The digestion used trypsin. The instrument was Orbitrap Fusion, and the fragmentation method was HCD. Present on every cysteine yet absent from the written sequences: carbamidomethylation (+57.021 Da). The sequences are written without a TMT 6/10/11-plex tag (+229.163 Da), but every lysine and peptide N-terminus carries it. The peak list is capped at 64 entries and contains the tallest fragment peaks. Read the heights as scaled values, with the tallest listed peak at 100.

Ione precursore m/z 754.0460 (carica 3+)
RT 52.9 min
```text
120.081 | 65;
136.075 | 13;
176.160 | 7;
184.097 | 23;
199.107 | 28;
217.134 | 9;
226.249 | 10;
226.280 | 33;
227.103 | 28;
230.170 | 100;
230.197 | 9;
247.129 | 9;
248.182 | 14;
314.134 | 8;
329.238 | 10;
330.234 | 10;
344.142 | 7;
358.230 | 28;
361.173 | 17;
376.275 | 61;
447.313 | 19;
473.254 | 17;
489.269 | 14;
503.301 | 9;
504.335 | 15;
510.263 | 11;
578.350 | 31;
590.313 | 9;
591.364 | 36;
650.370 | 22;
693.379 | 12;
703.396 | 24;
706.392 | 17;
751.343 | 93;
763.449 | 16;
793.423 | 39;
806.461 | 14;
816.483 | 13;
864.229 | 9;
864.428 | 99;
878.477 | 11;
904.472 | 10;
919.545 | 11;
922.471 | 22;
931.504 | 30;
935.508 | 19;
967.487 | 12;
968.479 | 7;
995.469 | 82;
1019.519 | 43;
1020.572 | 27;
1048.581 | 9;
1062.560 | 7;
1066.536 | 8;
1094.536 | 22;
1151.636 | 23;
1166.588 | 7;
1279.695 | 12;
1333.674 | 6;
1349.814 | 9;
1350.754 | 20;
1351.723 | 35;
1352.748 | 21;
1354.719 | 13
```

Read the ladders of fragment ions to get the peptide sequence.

The precursor has m/z 754.0460 and charge 3+, which gives a neutral mass of 2259.116 Da.

y series, read from the C-terminus, starting from water plus a proton (19.018):
y1 376.275: +357.257 = K(+229.16)
y2 504.335: +128.060 = Q
y3 591.364: +87.029 = S
y4 706.392: +115.028 = D
y5 793.423: +87.031 = S
y6 922.471: +129.048 = E
y7 1019.519: +97.048 = P
y8 1166.588: +147.069 = F
Delta (MH+ - last y): 1093.54 = a gap (residues unknown)

b ions read from the N-terminal end; the starting point is a proton (1.007):
b1 358.230: +357.223 = Q with the terminal +229.16
b2 473.254: +115.024 = D
b4 751.343: +278.089 = a gap, perhaps D + Y, or F + M, or M + M(+15.99)
b5 864.428: +113.085 = L/I
b6 995.469: +131.041 = M
b7 1094.536: +99.067 = V

These steps get as far as QD<gap 278.089>LMVFPESDSQK, leaving the gaps open. L = Leu or Ile.

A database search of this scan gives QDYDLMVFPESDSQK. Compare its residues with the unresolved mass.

278.089 = YD (calculated 278.090)
The whole peptide comes to 2259.113 Da, against 2259.116 measured.

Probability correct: 99%
Assignments:
intact tag	230.170
b5	864.428
b4	751.343
b6	995.469
F immonium	120.081
y1	376.275
y7	1019.519
y5	793.423
y3	591.364
int. PE-CO	199.107
b1	358.230
int. PE	227.103
y6	922.471
b7	1094.536
y4	706.392
b2	473.254
y2	504.335
Y immonium	136.075
y7++	510.263
a1	330.234
a7	1066.536
int. PES	314.134
y8	1166.588